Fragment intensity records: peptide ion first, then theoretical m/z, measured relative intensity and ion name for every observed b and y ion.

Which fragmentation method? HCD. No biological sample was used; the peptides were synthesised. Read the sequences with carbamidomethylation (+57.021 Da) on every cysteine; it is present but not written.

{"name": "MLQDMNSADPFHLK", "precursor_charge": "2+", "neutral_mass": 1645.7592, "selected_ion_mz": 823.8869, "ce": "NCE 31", "m_z": [147.113,245.132,260.197,373.190,397.256,488.217,544.324,619.258,641.377,701.825,756.404,758.367,820.333,827.441,914.473,1006.397,1028.516,1159.556,1274.583,1387.577,1402.642], "ab": [80,230,110,110,220,190,40,40,1000,50,120,40,20,140,220,20,260,170,260,20,50], "ion": ["y1","b2","y2","b3","y3","b4","y4","b5","y5","y12 2+","y6","y13 2+","b7","y7","y8","b9","y9","y10","y11","b12","y12"]}

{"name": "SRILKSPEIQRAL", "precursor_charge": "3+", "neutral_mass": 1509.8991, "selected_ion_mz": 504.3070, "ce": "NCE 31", "m_z": [132.102,203.139,244.140,299.705,343.221,357.224,359.240,391.748,413.743,456.269,457.259,470.309,487.299,512.811,521.306,598.404,600.383,634.390,685.436,712.441,729.425,826.478,911.531,913.510], "ab": [20,10,70,10,300,40,90,80,1000,170,140,200,380,50,30,570,520,10,250,20,300,350,30,80], "ion": ["y1","y2","b2","b5 2+","b6 2+","b3","y3","b7 2+","y7 2+","b8 2+","y8 2+","b4","y4","b9 2+","y9 2+","b5","y5","y11 2+","b6","y12 2+","y6","y7","b8","y8"]}

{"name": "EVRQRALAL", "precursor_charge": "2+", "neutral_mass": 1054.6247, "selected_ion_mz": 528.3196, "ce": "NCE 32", "m_z": [203.139,229.118,335.193,370.712,385.219,414.264,427.254,462.772,463.798,543.361,671.420], "ab": [170,20,100,40,40,30,50,210,1000,40,110], "ion": ["y2","b2","b5 2+","b6 2+","b3","y7 2+","b7 2+","b8 2+","y8 2+","y5","y6"]}

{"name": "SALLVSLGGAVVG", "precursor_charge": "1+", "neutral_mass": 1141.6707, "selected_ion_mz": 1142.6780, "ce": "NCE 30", "m_z": [159.076,272.160,385.245,484.313,571.345,684.429,741.451,798.472,869.509,968.578], "ab": [50,840,1000,540,330,160,120,240,300,120], "ion": ["b2","b3","b4","b5","b6","b7","b8","b9","b10","b11"]}

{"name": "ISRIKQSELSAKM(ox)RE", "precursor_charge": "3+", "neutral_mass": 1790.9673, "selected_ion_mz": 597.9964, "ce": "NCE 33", "m_z": [325.668,357.224,363.735,369.184,407.251,425.726,451.197,470.309,471.772,528.314,533.763,571.830,579.292,607.349,650.329,671.396,726.462,737.361,813.494,839.949,850.445,942.537,1055.621,1066.520], "ab": [133,200,333,267,133,333,200,133,533,467,133,200,333,133,400,67,200,1000,67,133,333,467,67,67], "ion": ["y5 2+","b3","b6 2+","y6 2+","b7 2+","y7 2+","y3","b4","b8 2+","b9 2+","y9 2+","b10 2+","y4","b11 2+","y5","b12 2+","b6","y6","b7","y14 2+","y7","b8","b9","y9"]}

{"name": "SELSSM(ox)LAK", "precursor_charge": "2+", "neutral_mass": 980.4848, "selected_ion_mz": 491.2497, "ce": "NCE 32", "m_z": [147.113,217.082,218.150,326.670,330.166,331.234,383.212,478.269,565.301,652.333,765.417,894.460], "ab": [80,1000,90,20,50,80,30,40,200,680,650,20], "ion": ["y1","b2","y2","y6 2+","b3","y3","y7 2+","y4","y5","y6","y7","y8"]}

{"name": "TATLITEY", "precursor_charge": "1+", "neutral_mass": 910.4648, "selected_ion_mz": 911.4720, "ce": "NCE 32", "m_z": [173.092,182.081,274.140,387.224,412.171,500.308,601.356], "ab": [286,286,1000,875,89,107,71], "ion": ["b2","y1","b3","b4","y3","b5","b6"]}

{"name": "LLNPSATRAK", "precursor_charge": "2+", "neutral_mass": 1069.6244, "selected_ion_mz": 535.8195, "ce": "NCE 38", "m_z": [147.113,218.150,227.175,317.188,341.218,365.714,374.251,422.735,475.299,546.336,633.368,730.421,844.464,957.548], "ab": [120,20,240,10,30,210,10,20,70,140,310,1000,360,30], "ion": ["y1","y2","b2","y6 2+","b3","y7 2+","y3","y8 2+","y4","y5","y6","y7","y8","y9"]}

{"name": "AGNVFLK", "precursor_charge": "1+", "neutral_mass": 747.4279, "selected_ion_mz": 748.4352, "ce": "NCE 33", "m_z": [129.066,147.113,243.109,260.197,342.177,407.265,489.246,506.334,602.330,620.377,677.398], "ab": [60,320,1000,350,890,720,440,170,140,50,40], "ion": ["b2","y1","b3","y2","b4","y3","b5","y4","b6","y5","y6"]}

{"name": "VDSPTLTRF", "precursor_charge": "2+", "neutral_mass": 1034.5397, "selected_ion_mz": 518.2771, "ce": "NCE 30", "m_z": [166.086,215.103,302.135,319.187,322.187,367.713,411.229,423.235,536.319,637.367,734.420,821.452,870.468,936.479], "ab": [700,720,220,30,60,1000,300,290,290,490,820,660,90,410], "ion": ["y1","b2","b3","y5 2+","y2","y6 2+","y7 2+","y3","y4","y5","y6","y7","b8","y8"]}